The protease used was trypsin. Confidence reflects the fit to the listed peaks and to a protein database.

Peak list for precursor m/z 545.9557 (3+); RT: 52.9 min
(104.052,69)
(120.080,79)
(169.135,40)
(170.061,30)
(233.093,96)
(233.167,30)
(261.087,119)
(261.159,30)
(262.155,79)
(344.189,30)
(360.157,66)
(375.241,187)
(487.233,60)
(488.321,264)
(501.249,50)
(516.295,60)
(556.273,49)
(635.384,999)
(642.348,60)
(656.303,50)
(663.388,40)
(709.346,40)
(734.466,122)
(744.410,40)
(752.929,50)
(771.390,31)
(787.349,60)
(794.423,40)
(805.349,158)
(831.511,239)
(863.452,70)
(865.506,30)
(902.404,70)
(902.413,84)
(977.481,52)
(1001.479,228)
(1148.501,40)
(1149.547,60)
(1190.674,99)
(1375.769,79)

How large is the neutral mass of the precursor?
Take the m/z, subtract 1.00728, multiply what remains by 3, and you get 1634.845 Da.

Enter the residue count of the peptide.
14 residues.

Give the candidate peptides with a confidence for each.
#1 MEGKPFDPVFILSR - 0.99

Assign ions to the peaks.
- 635.384: y5
- 488.321: y4
- 831.511: y7
- 1001.479: b9
- 375.241: y3
- 805.349: b7
- 734.466: y6
- 261.087: b2
- 1190.674: y10
- 233.093: a2
- 262.155: y2
- 1375.769: y12
- 120.080: immonium F
- 902.404: b8
- 104.052: immonium M
- 360.157: internal PFD
- 787.349: b7-H2O
- 501.249: b9++
- 752.929: y13++
- 556.273: internal PFDPV
- 744.410: y13-NH3++
- 1148.501: b10
- 233.167: internal FI-CO
- 261.159: internal FI

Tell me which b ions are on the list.
b2, b7, b8, b9 and b10.

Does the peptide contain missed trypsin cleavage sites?
No missed sites.

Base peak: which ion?
The annotation at m/z 635.384 is y5, which stands for the last 5 residues (FILSR), charge 1+.

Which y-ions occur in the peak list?
y2, y3, y4, y5, y6, y7, y10, y12 and y13.